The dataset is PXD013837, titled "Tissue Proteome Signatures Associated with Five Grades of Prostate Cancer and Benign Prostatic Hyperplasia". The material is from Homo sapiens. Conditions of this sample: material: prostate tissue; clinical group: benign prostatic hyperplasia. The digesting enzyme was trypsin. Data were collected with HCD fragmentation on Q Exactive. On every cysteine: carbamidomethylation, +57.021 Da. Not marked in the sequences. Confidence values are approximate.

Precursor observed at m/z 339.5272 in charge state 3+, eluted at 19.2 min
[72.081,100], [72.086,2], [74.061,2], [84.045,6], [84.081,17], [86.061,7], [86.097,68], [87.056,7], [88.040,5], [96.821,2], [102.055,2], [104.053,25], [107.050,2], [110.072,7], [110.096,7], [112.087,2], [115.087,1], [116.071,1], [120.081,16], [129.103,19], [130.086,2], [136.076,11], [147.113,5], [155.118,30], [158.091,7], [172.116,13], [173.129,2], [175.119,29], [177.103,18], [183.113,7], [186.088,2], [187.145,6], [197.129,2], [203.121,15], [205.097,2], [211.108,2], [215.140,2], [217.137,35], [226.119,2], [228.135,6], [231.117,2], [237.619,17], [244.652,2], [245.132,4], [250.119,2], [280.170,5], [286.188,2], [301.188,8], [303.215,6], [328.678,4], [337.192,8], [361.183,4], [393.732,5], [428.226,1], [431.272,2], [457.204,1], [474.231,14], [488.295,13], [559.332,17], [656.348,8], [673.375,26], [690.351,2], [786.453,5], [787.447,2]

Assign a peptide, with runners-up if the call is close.
VMLNAGQKR
Probability correct: 99%

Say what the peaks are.
175.119 (y1) | 303.215 (y2) | 431.272 (y3) | 488.295 (y4) | 244.652 (y4++) | 559.332 (y5) | 280.170 (y5++) | 673.375 (y6) | 337.192 (y6++) | 786.453 (y7) | 393.732 (y7++) | 231.117 (b2) | 158.091 (y1-NH3) | 286.188 (y2-NH3) | 656.348 (y6-NH3) | 328.678 (y6-NH3++) | 203.121 (a2) | 186.088 (internal-NA) | 217.137 (internal-ML-CO) | 228.135 (internal-LN) | 245.132 (internal-ML) | 72.081 (imm. V) | 84.045 (imm. Q-NH3) | 84.081 (imm. K-NH3) | 86.097 (imm. L/I) | 87.056 (imm. N) | 104.053 (imm. M) | 112.087 (imm. R-NH3)

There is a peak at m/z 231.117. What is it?
m/z: 231.117 | Ion: b2 | Description: the first 2 residues (VM), charge 1+

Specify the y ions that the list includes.
y1, y2, y3, y4, y5, y6 and y7.